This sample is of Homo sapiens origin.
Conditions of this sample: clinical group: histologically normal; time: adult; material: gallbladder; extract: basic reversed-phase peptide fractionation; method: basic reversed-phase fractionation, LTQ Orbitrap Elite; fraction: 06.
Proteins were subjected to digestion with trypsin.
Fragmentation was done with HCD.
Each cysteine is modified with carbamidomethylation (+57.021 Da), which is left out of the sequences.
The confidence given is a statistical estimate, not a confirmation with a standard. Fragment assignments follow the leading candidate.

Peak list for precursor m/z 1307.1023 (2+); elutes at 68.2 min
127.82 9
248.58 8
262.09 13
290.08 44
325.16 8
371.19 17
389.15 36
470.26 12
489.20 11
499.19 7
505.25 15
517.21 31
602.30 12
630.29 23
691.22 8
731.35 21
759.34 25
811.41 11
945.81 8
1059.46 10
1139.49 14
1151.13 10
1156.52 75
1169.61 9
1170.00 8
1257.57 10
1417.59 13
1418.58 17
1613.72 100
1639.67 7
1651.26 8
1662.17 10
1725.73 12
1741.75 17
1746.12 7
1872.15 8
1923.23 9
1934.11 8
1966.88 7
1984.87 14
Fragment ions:
505.25 → y4
731.35 → y6
1059.46 → y9
1156.52 → y10
1257.57 → y11
1417.59 → y12
1613.72 → y14
290.08 → b2
389.15 → b3
517.21 → b4
630.29 → b5
759.34 → b6
1139.49 → y10-NH3
1966.88 → y17-NH3
499.19 → b4-H2O
262.09 → a2
602.30 → a5
371.19 → internal QLE
470.26 → internal EVQL
1418.58 → y12 M+1
Rank 1: CEVQLELQPVCTPPCAPEAVCR
Match probability: 0.99
Modifications: only the fixed ones; Molecular formula: C108H177N31O36S4; Matched intensity: 73%; From protein: Stabilin-1 (STAB1, Q9NY15); Taxon: Homo sapiens; Observed mass: 2612.190 Da